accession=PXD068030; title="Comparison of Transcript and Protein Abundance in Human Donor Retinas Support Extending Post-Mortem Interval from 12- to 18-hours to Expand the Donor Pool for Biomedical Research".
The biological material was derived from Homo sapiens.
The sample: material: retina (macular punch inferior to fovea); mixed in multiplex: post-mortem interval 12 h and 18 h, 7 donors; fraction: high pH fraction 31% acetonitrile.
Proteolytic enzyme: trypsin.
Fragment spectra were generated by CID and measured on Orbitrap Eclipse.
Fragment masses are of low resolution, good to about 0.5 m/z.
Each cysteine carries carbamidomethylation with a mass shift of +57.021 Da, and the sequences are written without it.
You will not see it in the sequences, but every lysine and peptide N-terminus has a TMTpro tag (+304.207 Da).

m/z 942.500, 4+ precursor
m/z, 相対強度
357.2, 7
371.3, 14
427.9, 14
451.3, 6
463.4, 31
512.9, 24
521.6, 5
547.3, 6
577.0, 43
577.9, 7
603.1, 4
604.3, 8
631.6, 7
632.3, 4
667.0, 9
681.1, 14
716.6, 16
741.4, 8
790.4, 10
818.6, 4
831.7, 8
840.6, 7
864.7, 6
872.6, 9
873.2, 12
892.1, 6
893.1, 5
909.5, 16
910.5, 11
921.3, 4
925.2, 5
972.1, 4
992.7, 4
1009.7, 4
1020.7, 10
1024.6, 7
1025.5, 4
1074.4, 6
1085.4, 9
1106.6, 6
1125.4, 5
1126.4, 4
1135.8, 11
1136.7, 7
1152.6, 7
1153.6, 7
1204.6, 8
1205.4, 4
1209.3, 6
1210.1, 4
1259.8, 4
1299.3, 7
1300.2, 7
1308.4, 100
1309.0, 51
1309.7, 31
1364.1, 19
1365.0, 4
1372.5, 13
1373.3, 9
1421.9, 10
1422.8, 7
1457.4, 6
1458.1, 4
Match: IEGHLAVQPTFTEGSLFFLLHGEECAQK
Probability correct: 99%
Could also be: nothing close
PTMs: only the fixed ones
Chemical formula: C159[13C]14H266N38[15N]4O49S
Monoisotopic mass: 3765.9686 Da
From protein: Armadillo repeat-containing protein 10 (ARMC10, Q8N2F6)
Residues: 293-320
Taxon: Homo sapiens
Order taken from the database: I1-E2, G14-L16, F18-H21, G22-Q27
Ion assignments:
451.3 y1+
1125.4 y7+
818.6 y11++
892.1 y12++
1020.7 y15++
681.1 y15+++
1085.4 y16++
1135.8 y17++
1209.3 y18++
1259.8 y19++
1308.4 y20++
872.6 y20+++
1372.5 y21++
1421.9 y22++
1457.4 y23++
547.3 b2+
604.3 b3+
741.4 b4+
371.3 b4++
427.9 b5++
463.4 b6++
1024.6 b7+
512.9 b7++
1152.6 b8+
577.0 b8++
864.7 b13++
909.5 y21-H2O+++ or y21-NH3+++
1025.5 b7+ isotope
1126.4 y7+ isotope
1153.6 b8+ isotope